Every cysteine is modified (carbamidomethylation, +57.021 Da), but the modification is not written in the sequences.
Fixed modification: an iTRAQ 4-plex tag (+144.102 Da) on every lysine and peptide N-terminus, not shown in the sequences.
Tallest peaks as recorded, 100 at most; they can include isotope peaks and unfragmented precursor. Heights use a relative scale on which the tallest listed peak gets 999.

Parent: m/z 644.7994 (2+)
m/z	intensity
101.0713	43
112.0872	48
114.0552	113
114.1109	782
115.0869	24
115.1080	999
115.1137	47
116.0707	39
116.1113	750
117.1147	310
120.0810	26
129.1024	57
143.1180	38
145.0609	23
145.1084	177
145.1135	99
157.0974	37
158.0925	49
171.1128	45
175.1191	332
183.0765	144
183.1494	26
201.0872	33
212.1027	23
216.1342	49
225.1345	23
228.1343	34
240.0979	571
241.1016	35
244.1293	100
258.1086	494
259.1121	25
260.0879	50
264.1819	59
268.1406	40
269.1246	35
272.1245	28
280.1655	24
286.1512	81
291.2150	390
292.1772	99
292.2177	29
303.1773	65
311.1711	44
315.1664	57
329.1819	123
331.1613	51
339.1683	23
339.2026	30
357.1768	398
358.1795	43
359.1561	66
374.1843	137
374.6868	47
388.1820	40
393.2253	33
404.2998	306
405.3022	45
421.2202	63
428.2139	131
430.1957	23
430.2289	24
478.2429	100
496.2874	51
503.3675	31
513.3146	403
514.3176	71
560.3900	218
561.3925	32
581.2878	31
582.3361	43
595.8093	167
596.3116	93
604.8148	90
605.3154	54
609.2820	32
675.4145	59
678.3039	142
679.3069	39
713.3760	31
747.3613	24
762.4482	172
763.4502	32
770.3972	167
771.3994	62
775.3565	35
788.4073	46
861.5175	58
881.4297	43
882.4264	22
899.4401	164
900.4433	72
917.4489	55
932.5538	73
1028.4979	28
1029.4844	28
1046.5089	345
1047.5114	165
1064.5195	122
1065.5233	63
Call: FEGMS[Phospho]PLQR, very high
Modifications: phosphorylation on S5 | Chemical formula: C50[13C]3H86N14[15N]O18PS | Calculated mass: 1287.5805 Da | From protein: BolA-like protein 1 (Bola1, Q9D8S9) | Location: 77-85 | Observed mass: 1287.584 Da | Residues whose order the peaks leave open: P6-L7
Annotated peaks: reporter ion at 115.11 | reporter ion at 114.11 | reporter ion at 116.11 | y4 at 513.31 | y1 at 175.12 | reporter ion at 117.11 | whole tag at 145.11 | p-H3PO4²⁺ at 595.81 | y7-H3PO4 at 770.40 | y8-H3PO4 at 899.44 | b5-H3PO4 at 678.30 | b3 at 478.24 | b1 at 292.18 | p-H3PO4²⁺ M+1 at 596.31 | y2-NH3 at 286.15 | y8-H3PO4 M+1 at 900.44 | y4 M+1 at 514.32 | y2 at 303.18 | b2 at 421.22 | y7-H3PO4 M+1 at 771.40 | a1 at 264.18 | y4-NH3 at 496.29 | y1-NH3 at 158.09 | Imm-R-NH3 at 112.09 | reporter ion at 115.11 | y5-H3PO4 at 582.34 | Imm-Q at 101.07 | b5-H3PO4 M+1 at 679.31 | b6-H3PO4 at 775.36 | a2 at 393.23 | b4 at 609.28 | y6-H3PO4 at 713.38 | a4 at 581.29 | internal PLQ at 339.20 | Imm-F at 120.08

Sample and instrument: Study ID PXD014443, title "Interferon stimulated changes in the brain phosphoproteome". Material from Mus musculus was analysed. Protein cleavage by trypsin. Acquisition was done on Q Exactive.